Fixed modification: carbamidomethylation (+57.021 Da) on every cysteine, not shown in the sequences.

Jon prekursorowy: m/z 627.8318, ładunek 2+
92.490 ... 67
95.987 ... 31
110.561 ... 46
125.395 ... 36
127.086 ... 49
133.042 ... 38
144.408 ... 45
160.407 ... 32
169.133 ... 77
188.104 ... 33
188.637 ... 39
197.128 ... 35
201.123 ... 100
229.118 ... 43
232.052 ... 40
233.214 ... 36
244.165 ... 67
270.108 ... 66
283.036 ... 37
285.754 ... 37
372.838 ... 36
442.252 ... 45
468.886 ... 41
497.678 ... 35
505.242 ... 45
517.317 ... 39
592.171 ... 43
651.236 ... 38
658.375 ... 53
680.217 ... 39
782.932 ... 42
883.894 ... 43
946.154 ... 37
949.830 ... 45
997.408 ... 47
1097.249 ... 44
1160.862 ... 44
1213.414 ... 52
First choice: VEGPDVDVSLPK 0.90
Formula: C55H91N13O20
Monoisotopic mass: 1253.6503 Da
Precursor error: -1.0 ppm
Intensity explained: 15%
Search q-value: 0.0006
Protein match: AHNAK nucleoprotein (AHNAK, A0A671VWS5)
Protein's organism: Sparus aurata
Observed mass: 1253.649 Da
Stretches of unproven order: V1-E2, G3-V6, D7-L10, P11-K12
Explained peaks: 201.12: a2 | 244.17: y2 | 658.38: y6 | 229.12: b2

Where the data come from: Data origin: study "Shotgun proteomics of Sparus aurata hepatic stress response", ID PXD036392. Sample species: Sparus aurata. Proteins were subjected to digestion with trypsin. The instrument in this experiment was Q Exactive.